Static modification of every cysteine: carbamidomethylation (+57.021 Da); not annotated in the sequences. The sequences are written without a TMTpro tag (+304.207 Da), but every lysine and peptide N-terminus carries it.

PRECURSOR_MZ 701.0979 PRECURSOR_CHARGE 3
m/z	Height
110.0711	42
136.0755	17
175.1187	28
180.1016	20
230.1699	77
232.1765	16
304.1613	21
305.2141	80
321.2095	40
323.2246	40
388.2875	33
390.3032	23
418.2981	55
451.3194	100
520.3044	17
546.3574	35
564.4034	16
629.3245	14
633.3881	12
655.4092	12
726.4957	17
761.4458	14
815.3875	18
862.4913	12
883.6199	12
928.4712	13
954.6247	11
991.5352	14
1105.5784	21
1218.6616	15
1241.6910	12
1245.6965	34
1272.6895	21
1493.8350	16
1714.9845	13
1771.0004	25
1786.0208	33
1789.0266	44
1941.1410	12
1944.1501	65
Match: LQSQTENLKK
How sure: 99%
Molecular formula: C74[13C]21H164N18[15N]6O27 | Theoretical neutral mass: 2100.2724 Da | Share of listed intensity explained: 35% | Backbone bonds with an ion: 9 of 9 | Neutral mass: 2100.272 Da
Annotated peaks:
| m/z | ion |
|---|---|
| 305.2141 | cleaved tag |
| 390.3032 | a1 |
| 418.2981 | b1 |
| 451.3194 | y1 |
| 546.3574 | b2 |
| 633.3881 | b3 |
| 761.4458 | b4 |
| 862.4913 | b5 |
| 883.6199 | y2 |
| 991.5352 | b6 |
| 1105.5784 | b7 |
| 1218.6616 | b8 |

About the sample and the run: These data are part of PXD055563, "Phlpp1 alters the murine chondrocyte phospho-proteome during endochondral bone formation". The sample derives from Mus musculus. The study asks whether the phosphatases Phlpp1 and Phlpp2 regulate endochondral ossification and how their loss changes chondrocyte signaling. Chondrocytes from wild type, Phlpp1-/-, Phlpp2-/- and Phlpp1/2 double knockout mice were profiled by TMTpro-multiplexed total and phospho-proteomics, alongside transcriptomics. Sample details: material: chondrocytes; extract: total protein (unenriched); fraction: 01. Proteins were proteolysed with trypsin. The peptides were measured on Orbitrap Fusion Lumos.